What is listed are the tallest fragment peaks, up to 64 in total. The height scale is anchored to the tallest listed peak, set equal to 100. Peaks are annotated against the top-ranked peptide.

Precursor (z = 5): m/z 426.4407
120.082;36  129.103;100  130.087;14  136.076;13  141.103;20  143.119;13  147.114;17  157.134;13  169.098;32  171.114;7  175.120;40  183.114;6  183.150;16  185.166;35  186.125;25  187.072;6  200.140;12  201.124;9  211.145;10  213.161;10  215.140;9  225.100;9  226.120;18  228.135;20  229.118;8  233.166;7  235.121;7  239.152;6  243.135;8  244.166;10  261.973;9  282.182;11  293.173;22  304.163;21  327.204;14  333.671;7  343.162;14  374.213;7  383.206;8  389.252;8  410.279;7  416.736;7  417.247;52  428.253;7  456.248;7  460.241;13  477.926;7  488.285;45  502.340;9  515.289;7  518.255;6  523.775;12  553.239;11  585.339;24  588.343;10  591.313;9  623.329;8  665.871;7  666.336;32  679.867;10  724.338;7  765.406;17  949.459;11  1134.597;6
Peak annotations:
mz,ion
175.120,y(1)
304.163,y(2)
417.247,y(3)
488.285,y(4)
585.339,y(5)
293.173,y(5)²⁺
186.125,b(2)
518.255,b(9)²⁺
515.289,b(14)³⁺
169.098,b(2)-NH3
623.329,b(11)-NH3²⁺
282.182,int PAL
343.162,int DQV
410.279,int KPAL
120.082,F immonium
Sequence: GKPQPHFDQVKPALPALER
Estimated confidence: highly likely
Error: +3.9 ppm | Intensity explained: 36% | Cleavages seen: 7 of 18 | Protein match: Importin subunit alpha-1 (IMPA1, Q96321) | Position in protein: 231-249 | Species: Arabidopsis thaliana

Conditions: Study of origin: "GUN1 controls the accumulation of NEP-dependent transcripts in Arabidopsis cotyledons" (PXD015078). Material from Arabidopsis thaliana was analysed. Conditions of this sample: strain: Col-0; genotype: wild type; material: seedlings (cotyledons); treatment: none (no lincomycin); time: 6 days after sowing; extract: soluble protein fraction. The digest was prepared with trypsin. Instrument = Q Exactive.